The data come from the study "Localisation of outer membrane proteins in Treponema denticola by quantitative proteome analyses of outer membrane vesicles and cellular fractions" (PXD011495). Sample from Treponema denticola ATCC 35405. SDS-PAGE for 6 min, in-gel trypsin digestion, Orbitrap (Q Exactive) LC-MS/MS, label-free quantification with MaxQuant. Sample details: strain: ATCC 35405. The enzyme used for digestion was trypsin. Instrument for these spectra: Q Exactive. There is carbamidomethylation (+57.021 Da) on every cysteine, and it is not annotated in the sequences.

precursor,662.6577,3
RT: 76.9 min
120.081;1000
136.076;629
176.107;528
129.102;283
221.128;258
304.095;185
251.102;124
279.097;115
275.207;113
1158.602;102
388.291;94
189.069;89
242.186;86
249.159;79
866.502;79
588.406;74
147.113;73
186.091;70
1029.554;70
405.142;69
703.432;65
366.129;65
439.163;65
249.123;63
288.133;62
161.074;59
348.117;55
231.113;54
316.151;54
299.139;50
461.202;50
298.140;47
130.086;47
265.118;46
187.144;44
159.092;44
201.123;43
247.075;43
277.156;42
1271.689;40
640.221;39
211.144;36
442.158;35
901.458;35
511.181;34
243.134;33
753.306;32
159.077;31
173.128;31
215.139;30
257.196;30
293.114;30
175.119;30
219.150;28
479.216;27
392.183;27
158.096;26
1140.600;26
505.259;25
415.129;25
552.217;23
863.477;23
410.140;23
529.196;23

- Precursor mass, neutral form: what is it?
  (m/z − 1.00728) × 3 = 1984.951 Da.

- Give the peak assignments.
  Imm-F at 120.081 | Imm-Y at 136.076 | y1-H2O at 129.102 | a2 at 221.128 | int. GMD at 304.095 | int. DY-CO at 251.102 | int. DY at 279.097 | y2 at 275.207 | y9 at 1158.602 | y3 at 388.291 | int. GM at 189.069 | int. IK at 242.186 | int. YI-CO at 249.159 | y7 at 866.502 | y5 at 588.406 | y1 at 147.113 | y8 at 1029.554 | int. TGMD at 405.142 | y6 at 703.432 | int. YDS at 366.129 | b2 at 249.123 | b3-H2O at 288.133 | int. GM-CO at 161.074 | int. YDS-H2O at 348.117 | b2-H2O at 231.113 | int. DSI at 316.151 | int. DSI-H2O at 298.140 | y1-NH3 at 130.086 | int. EY-CO at 265.118 | int. SI at 201.123 | int. MD at 247.075 | int. YI at 277.156 | y10 at 1271.689 | int. YYD at 442.158 | int. IE at 243.134 | int. TG at 159.077 | int. SI-CO at 173.128 | int. IE-CO at 215.139 | y2-H2O at 257.196 | int. EY at 293.114 | int. YDSI at 479.216 | int. DYI at 392.183 | y9-H2O at 1140.600 | b5 at 552.217 | int. MDY at 410.140

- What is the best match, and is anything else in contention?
  1. FTGMDYIEYYDSIIKK, confident, 99%

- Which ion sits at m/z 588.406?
  You are looking at y5 at m/z 588.406, which corresponds to the last 5 residues (SIIKK), charge 1+.